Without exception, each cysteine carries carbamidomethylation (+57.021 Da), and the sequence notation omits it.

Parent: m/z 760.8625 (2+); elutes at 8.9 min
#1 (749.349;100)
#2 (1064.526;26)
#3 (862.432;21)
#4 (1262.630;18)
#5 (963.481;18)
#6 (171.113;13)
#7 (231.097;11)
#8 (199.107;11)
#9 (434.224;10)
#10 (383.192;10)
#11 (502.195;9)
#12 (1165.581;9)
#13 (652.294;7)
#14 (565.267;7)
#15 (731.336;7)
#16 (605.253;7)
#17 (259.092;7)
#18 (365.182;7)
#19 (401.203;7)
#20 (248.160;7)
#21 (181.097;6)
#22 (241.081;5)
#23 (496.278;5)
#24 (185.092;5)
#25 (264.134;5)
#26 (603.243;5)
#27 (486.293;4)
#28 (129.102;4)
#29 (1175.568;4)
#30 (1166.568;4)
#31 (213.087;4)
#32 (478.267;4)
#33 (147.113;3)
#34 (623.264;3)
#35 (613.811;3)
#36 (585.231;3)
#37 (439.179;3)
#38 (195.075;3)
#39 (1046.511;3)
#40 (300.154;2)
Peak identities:
y7 749.349
y10 1064.526
y8 862.432
y12 1262.630
y9 963.481
internal PT-CO 171.113
a2 231.097
internal PT 199.107
y4 434.224
internal PSMGE 502.195
y11 1165.581
y6 652.294
y5 565.267
y7-H2O 731.336
b2 259.092
internal PTTT 401.203
y2 248.160
internal PT-H2O 181.097
b2-H2O 241.081
internal PS 185.092
internal PSMGET 603.243
y1-H2O 129.102
y1 147.113
b4-H2O 439.179
y10-H2O 1046.511
internal PTT 300.154
Best hit: EEPTTTLPSMGETK
Reliability: near certain
Competing matches: none close
Modified residues: none
Chemical formula: C63H105N15O26S
Calculated mass: 1519.7076 Da
Share of listed intensity explained: 83%
Cleavages seen: 11 of 13
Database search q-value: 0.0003

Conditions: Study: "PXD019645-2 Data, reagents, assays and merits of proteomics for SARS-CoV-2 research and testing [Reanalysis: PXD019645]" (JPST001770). Protease for the digest: trypsin. Instrument: Orbitrap Fusion Lumos.